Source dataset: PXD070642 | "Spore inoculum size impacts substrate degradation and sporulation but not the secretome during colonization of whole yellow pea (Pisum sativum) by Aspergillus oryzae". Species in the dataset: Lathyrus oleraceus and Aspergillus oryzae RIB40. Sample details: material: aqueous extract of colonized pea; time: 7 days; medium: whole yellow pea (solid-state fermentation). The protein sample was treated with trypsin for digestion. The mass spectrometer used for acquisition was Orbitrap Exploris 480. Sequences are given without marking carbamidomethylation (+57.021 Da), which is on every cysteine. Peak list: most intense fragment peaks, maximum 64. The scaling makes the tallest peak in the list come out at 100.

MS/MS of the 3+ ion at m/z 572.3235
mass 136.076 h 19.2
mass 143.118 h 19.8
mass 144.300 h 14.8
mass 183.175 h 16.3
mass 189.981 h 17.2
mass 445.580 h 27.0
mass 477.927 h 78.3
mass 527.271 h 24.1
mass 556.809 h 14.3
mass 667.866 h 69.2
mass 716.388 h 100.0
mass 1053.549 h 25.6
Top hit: GIIPPAITGLHNGDALR - 0.60
Observed mass: 1713.949 Da
Ion assignments:
mass 136.076 h 19.2 ion unknown
mass 143.118 h 19.8 ion a2
mass 144.300 h 14.8 ion unknown
mass 183.175 h 16.3 ion unknown
mass 189.981 h 17.2 ion unknown
mass 445.580 h 27.0 ion unknown
mass 477.927 h 78.3 ion y14³⁺
mass 527.271 h 24.1 ion y10²⁺
mass 556.809 h 14.3 ion unknown
mass 667.866 h 69.2 ion y13²⁺
mass 716.388 h 100.0 ion y14²⁺
mass 1053.549 h 25.6 ion y10